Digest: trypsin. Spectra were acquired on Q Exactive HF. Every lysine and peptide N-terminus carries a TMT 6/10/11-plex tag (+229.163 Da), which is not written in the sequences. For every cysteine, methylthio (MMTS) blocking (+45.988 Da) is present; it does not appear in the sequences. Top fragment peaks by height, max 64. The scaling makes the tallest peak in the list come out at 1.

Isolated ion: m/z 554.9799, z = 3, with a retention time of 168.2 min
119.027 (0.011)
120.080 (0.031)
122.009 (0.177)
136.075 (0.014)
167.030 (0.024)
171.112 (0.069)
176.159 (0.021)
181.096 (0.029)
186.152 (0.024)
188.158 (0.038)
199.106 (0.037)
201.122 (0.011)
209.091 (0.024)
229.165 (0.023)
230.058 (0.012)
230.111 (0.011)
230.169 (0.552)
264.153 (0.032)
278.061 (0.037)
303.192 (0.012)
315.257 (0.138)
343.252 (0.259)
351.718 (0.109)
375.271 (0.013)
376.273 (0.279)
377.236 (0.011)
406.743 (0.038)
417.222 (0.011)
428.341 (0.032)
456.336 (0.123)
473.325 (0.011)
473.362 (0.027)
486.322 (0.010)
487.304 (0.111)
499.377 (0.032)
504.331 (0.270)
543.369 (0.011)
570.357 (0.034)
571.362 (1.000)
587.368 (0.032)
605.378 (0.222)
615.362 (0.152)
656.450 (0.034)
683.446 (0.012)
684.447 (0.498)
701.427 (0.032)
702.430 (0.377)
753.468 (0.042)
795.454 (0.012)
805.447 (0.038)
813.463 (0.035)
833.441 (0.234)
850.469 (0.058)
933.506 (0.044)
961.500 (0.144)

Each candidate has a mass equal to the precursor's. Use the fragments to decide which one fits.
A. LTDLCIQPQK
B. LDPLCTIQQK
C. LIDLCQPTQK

C, that is, LIDLCQPTQK.

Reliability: almost certain
Fragment annotation:
ion	m/z
internal PT-CO	171.112
internal PT-H2O	181.096
internal PT	199.106
internal TQ	230.111
cleaved tag	230.169
internal CQ	278.061
y3 2+	303.192
a1	315.257
b1	343.252
y4 2+	351.718
y1	376.273
y5-H2O 2+	406.743
a2	428.341
b2	456.336
y2-H2O	486.322
y2-NH3	487.304
y2	504.331
a3	543.369
b3	571.362
y3-H2O	587.368
y3	605.378
a4	656.450
b4	684.447
y4	702.430
a5	805.447
y5-NH3	813.463
b5	833.441
a6	933.506
b6	961.500